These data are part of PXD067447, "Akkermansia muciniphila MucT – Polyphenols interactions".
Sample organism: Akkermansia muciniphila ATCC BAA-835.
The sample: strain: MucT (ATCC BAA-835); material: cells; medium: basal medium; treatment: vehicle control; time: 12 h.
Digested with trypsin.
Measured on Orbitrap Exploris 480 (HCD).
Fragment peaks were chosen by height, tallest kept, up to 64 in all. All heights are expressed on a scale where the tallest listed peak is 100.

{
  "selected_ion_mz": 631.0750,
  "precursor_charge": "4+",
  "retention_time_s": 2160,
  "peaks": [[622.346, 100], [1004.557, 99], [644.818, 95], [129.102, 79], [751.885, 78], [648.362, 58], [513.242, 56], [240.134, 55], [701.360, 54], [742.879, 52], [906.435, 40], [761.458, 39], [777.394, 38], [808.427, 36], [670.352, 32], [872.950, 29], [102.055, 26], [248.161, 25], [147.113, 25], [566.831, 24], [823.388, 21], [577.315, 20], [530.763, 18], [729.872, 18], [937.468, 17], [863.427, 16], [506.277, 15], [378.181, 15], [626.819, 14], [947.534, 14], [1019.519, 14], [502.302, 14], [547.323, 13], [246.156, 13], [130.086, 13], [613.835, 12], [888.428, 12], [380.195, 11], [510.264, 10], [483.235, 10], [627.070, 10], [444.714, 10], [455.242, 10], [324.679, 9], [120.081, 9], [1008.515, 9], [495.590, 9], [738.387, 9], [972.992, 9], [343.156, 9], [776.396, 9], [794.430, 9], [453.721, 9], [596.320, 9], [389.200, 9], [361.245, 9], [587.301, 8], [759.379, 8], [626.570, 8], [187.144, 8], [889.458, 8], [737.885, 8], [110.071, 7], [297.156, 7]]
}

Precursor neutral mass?
Applying (m/z − 1.00728) × 4 yields 2520.271 Da.

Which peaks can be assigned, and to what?
147.113 = y1, 378.181 = y4, 506.277 = y5, 577.315 = y6, 324.679 = y7²⁺, 777.394 = y8, 389.200 = y8²⁺, 906.435 = y9, 453.721 = y9²⁺, 1019.519 = y10, 510.264 = y10²⁺, 670.352 = y18³⁺, 513.242 = b5, 530.763 = b9²⁺, 587.301 = b10²⁺, 644.818 = b11²⁺, 701.360 = b12²⁺, 751.885 = b13²⁺, 808.427 = b14²⁺, 872.950 = b15²⁺, 937.468 = b16²⁺, 972.992 = b17²⁺, 1008.515 = b18²⁺, 129.102 = y1-H2O, 130.086 = y1-NH3, 759.379 = y8-H2O, 380.195 = y8-H2O²⁺, 888.428 = y9-H2O, 444.714 = y9-H2O²⁺, 742.879 = b13-H2O²⁺, 626.570 = precursor-H2O⁴⁺, 626.819 = precursor-NH3⁴⁺, 102.055 = imm E, 627.070 = precursor-NH3⁴⁺ isotope

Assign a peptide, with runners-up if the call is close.
RPGSDLRYDLDITLEEAAKGCAK [99%]
Likely also present: EKGWLTWITK (2+, m/z 631.36): 248.161 = y2, 361.245 = y3, 547.323 = y4, 761.458 = y6, 947.534 = y7, 1004.557 = y8